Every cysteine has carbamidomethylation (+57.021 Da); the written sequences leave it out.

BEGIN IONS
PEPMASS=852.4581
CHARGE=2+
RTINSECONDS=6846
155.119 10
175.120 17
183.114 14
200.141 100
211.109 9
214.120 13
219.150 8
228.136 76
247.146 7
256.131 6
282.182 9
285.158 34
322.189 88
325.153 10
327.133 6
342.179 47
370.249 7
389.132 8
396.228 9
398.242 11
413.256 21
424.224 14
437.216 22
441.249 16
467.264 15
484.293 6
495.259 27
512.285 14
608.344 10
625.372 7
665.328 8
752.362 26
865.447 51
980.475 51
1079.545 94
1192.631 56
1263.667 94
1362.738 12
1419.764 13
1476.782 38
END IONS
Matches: {"NLGGVAIVDLSLDDFR": "almost certain, 99%"}
Modifications: none
Monoisotopic mass: 1702.8890 Da
Explained intensity: 90%
Labelled peaks: y1+ (175.120); a2+ (200.141); b2-NH3+ (211.109); internal GGV (214.120); b2+ (228.136); b3+ (285.158); y2+ (322.189); b4-NH3+ (325.153); b4+ (342.179); a5+ (413.256); b5-NH3+ (424.224); y3+ (437.216); b5+ (441.249); a6+ (484.293); b6-NH3+ (495.259); b6+ (512.285); b7-NH3+ (608.344); b7+ (625.372); y5+ (665.328); y6+ (752.362); y7+ (865.447); y8+ (980.475); y9+ (1079.545); y10+ (1192.631); y11+ (1263.667); y12+ (1362.738); y13+ (1419.764); y14+ (1476.782)

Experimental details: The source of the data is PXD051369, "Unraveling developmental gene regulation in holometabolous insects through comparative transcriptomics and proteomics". The analysed material came from Bombyx mori. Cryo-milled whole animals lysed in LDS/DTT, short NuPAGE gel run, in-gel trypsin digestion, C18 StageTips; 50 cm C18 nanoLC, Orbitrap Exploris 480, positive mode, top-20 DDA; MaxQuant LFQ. Experimental condition: material: whole animal; time: egg, freshly laid (white); stage: egg. The digest was prepared with trypsin. Fragmentation was carried out by HCD, with Orbitrap Exploris 480 as the instrument.